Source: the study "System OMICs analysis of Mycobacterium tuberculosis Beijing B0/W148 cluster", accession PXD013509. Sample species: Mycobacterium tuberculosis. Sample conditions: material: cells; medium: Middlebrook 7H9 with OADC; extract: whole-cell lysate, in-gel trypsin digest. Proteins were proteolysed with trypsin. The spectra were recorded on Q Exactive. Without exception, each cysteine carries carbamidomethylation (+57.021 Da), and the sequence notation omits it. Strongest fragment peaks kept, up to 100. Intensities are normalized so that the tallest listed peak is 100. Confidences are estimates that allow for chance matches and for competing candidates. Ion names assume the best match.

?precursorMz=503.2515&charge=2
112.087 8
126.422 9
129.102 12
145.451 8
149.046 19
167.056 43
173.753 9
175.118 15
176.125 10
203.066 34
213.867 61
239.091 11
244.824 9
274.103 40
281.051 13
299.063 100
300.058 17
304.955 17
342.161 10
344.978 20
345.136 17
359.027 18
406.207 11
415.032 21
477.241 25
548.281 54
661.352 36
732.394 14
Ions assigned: 175.12 y1, 406.21 y4, 477.24 y5, 548.28 y6, 661.35 y7, 732.39 y8, 203.07 b2, 274.10 b3, 345.14 b4, 112.09 immonium R-NH3
Top candidate: SDAALAASSGR
Confidence: confident, 99%
Modified residues: none | Formula: C39H68N14O17 | Calculated mass: 1004.4887 Da | Precursor mass error: -0.2 ppm | Share of listed intensity explained: 38% | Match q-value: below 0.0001 | Source protein: Putative isocitrate lyase subunit B (aceAb, O07717) | Position in protein: 206-216 | Protein's organism: Mycobacterium tuberculosis | Neutral mass: 1004.488 Da